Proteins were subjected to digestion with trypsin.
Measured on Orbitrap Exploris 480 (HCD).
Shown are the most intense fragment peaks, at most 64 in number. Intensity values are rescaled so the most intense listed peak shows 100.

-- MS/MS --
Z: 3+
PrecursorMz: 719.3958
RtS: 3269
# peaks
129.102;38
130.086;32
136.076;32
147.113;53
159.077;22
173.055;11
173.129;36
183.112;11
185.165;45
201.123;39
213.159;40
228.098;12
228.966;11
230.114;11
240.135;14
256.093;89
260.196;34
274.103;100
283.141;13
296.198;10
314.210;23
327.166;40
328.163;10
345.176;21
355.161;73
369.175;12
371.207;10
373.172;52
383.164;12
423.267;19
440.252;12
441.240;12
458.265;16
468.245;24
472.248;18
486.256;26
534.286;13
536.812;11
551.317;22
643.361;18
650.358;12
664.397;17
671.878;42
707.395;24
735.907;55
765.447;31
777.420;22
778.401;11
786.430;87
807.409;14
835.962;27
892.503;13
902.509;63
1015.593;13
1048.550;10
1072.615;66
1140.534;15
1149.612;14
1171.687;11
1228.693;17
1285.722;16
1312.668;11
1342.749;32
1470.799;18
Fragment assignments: 274.103: b3+, 256.093: b3-H2O+, 786.430: y16++, 355.161: b4-H2O+, 1072.615: y9+, 902.509: y7+, 735.907: y15++, 147.113: y1+, 373.172: b4+, 185.165: internal VL-CO, 671.878: y13++, 213.159: internal VL, 201.123: internal TV, 129.102: y1-H2O+, 173.129: internal TV-CO, 260.196: y2+, 136.076: immonium Y, 130.086: y1-NH3+, 1342.749: y13+, 765.447: y6+, 835.962: y17++, 486.256: b5+, 707.395: y14++, 468.245: b5-H2O+, 314.210: internal TVL, 159.077: internal TG, 777.420: y16-H2O++, 551.317: y4+, 345.176: a4+, 643.361: y12++, 1470.799: y15+, 1228.693: y11+, 664.397: y5+, 1285.722: y12+, 1015.593: y8+, 892.503: y18++, 534.286: y4-NH3+, 230.114: internal TGA, 536.812: y9++, 183.112: internal TV-H2O, 173.055: b2+, 1171.687: y10+, 296.198: internal TVL-H2O
Match: GDTVLVTGAGGGVGIHTIQYLK, very high, 99%
Formula: C96H158N26O30
Monoisotopic mass: 2155.1637 Da
Precursor mass error: +0.9 ppm
Bonds covered: 19 of 21
Observed mass: 2155.166 Da
Order not shown by the fragments: G1-D2, Q19-Y20